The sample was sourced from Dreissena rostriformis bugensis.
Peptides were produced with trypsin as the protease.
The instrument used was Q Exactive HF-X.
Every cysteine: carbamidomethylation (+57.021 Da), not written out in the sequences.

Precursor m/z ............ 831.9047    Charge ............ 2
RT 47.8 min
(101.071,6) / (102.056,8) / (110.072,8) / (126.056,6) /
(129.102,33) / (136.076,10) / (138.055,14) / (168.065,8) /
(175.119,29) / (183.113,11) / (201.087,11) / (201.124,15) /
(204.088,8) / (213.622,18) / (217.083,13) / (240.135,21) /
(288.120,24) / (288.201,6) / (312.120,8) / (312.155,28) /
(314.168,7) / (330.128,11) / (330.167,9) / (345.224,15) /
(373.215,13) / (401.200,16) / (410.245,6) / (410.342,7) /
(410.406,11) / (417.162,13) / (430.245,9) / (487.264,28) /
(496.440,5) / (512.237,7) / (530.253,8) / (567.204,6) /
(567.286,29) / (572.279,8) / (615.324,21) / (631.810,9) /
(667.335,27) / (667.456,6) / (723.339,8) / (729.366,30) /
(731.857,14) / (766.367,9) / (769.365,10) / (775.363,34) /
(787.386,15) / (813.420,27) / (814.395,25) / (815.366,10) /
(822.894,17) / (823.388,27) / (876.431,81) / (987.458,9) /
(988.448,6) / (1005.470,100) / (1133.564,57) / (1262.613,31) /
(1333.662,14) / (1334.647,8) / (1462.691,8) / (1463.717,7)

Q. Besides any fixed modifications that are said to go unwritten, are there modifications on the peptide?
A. No modifications to list.

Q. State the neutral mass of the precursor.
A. (m/z − 1.00728) × 2 = 1661.795 Da.

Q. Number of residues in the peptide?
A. 15 residues long.

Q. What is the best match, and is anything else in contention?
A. LSEAEKEFNQGGPTR (secure)

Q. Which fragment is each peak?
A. y1 = 175.119, y3 = 373.215, y4 = 430.245, y5 = 487.264, y6 = 615.324, y7 = 729.366, y8 = 876.431, y9 = 1005.470, y10 = 1133.564, y10²⁺ = 567.286, y11 = 1262.613, y11²⁺ = 631.810, y12 = 1333.662, y12²⁺ = 667.335, y13 = 1462.691, y13²⁺ = 731.857, y14²⁺ = 775.363, b2 = 201.124, b3 = 330.167, b4 = 401.200, b5 = 530.253, b7 = 787.386, y9-H2O = 987.458, y9-NH3 = 988.448, y13-NH3²⁺ = 723.339, y14-H2O²⁺ = 766.367, b2-H2O = 183.113, b3-H2O = 312.155, b5-H2O = 512.237, b7-H2O = 769.365, p-H2O²⁺ = 822.894, p-NH3²⁺ = 823.388, int(EA) = 201.087, int(SE) = 217.083, int(SEA) = 288.120, int(EAE-H2O) = 312.120, int(EAE) = 330.128, int(SEAE) = 417.162, imm(Q) = 101.071, imm(E) = 102.056

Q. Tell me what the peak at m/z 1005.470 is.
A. At m/z 1005.470: y9, corresponding to the last 9 residues (EFNQGGPTR), charge 1+.

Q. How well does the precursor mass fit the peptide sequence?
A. m/z (calc) = 831.9077; error = -3.6 ppm.

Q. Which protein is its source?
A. Lissencephaly-1 homolog (DPMN_033976, A0A9D4M714, Dreissena polymorpha), residues 70 to 84.

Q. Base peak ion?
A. Assignment for m/z 1005.470: y9, i.e. the last 9 residues (EFNQGGPTR), charge 1+.